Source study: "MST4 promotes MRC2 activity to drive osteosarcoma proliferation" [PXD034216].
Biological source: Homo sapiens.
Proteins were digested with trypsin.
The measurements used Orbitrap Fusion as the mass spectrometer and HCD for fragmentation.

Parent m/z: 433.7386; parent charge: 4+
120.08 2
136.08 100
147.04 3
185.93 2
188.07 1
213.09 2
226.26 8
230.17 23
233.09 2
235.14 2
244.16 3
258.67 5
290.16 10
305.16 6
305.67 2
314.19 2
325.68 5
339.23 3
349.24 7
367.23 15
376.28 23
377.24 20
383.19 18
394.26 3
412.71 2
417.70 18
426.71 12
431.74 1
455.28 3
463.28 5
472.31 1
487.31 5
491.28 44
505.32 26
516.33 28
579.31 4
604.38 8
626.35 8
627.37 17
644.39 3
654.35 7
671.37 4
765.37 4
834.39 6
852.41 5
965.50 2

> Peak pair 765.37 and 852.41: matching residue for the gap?
Gap 87.04: serine (S), residue mass 87.03.

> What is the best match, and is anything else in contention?
(+229.16)-HPDADSLYVEK(+229.16)
Reliability: very high
Runners-up: none close

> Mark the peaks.
imm Y at 136.08; y2 at 505.32; tag ion at 230.17; y1 at 376.28; b5++ at 383.19; b6-H2O++ at 417.70; b1 at 367.23; b6++ at 426.71; b3++ at 290.16; y3 at 604.38; b6-H2O at 834.39; b4++ at 325.68; b6 at 852.41; y2-H2O at 487.31; b3 at 579.31; b5 at 765.37; y2-H2O++ at 244.16; a1 at 339.23; PD internal at 213.09

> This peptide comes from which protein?
Tyrosine--tRNA ligase, cytoplasmic (YARS1, P54577), residues 381 to 391.

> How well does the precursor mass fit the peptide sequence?
Referenced to the computed m/z of 433.7384, the error is +0.5 ppm.